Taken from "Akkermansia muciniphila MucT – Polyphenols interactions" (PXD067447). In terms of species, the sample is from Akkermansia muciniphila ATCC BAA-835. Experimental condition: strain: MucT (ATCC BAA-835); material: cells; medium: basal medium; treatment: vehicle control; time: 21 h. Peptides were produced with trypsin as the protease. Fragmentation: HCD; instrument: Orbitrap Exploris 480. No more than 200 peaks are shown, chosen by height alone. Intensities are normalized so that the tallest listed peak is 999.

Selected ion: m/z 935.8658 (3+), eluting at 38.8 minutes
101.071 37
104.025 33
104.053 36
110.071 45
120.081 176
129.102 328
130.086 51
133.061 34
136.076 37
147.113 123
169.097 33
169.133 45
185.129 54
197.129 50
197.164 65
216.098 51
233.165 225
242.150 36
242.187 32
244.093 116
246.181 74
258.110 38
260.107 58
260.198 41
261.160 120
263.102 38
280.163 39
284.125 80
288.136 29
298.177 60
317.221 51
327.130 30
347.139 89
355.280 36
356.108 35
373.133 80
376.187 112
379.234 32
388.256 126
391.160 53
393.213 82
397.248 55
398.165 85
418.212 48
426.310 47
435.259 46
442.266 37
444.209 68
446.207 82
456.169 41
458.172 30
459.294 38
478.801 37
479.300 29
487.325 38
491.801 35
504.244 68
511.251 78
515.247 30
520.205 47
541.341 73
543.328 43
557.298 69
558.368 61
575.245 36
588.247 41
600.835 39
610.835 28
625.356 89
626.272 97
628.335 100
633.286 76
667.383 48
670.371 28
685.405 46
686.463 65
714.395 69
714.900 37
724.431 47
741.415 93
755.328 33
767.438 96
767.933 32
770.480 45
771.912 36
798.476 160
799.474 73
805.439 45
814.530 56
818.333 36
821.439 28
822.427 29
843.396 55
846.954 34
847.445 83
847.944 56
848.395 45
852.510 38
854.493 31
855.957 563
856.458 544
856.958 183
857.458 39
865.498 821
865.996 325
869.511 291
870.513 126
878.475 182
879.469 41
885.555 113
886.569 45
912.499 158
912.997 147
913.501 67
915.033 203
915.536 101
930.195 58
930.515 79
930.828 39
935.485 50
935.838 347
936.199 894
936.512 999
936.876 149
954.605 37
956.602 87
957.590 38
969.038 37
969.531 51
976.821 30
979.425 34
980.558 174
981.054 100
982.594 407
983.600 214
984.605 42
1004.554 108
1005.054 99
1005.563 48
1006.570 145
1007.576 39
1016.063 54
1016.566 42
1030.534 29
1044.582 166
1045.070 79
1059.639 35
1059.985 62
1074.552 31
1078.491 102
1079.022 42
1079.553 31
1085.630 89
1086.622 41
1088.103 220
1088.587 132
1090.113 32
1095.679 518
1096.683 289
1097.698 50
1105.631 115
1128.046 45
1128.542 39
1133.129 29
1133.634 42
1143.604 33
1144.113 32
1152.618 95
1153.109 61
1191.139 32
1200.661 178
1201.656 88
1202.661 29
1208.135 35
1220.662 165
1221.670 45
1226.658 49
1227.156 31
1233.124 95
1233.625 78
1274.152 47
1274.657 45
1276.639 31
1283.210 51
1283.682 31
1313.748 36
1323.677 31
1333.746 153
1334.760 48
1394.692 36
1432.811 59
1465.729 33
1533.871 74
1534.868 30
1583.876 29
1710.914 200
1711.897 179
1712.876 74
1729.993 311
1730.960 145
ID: KILADSGIAIIPADNLDEAAQKAVAAVK - very high
Mods: none | Molecular formula: C124H213N33O40 | Mass error: +3.9 ppm | Matched intensity: 38% | Cleavages seen: 22 of 27 | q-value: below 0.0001 | Order not fixed by the main ion series: K1-I2, L3-A4, S6-I8, P12-A13
What each peak is:
  101.071 Q immonium
  129.102 y1-H2O
  130.086 y1-NH3
  147.113 y1
  169.133 b3-H2O 2+
  242.150 int GIA
  242.187 b2
  246.181 y2
  284.125 int PAD
  317.221 y3
  388.256 y4
  398.165 int PADN
  426.310 b4
  435.259 b9 2+
  478.801 y10 2+
  479.300 y10 2+ isotope
  487.325 y5
  491.801 b10 2+
  511.251 int PADNL
  541.341 b5
  543.328 y11 2+
  558.368 y6
  600.835 y12 2+
  667.383 b7-H2O
  686.463 y7
  714.395 y14 2+
  714.900 y14 2+ isotope
  770.480 a8
  771.912 y15 2+
  798.476 b8
  799.474 b8 isotope
  814.530 y8
  846.954 y17-H2O 2+
  847.445 y17-NH3 2+
  847.944 y17-NH3 2+ isotope
  855.957 y17 2+
  856.458 y17 2+ isotope
  856.958 y17 2+ 2nd isotope
  857.458 y17 2+ 3rd isotope
  869.511 b9
  870.513 b9 isotope
  885.555 y9
  912.499 y18 2+
  912.997 y18 2+ isotope
  913.501 y18 2+ 2nd isotope
  930.195 precursor-NH3 3+
  954.605 a10
  956.602 y10
  969.038 y19 2+
  969.531 y19 2+ isotope
  982.594 b10
  983.600 b10 isotope
  984.605 b10 2nd isotope
  1004.554 y20 2+
  1005.054 y20 2+ isotope
  1005.563 y20 2+ 2nd isotope
  1085.630 y11
  1095.679 b11
  1096.683 b11 isotope
  1133.129 y23 2+
  1133.634 y23 2+ isotope
  1200.661 y12
  1201.656 y12 isotope
  1202.661 y12 2nd isotope
  1313.748 y13
  1710.914 y17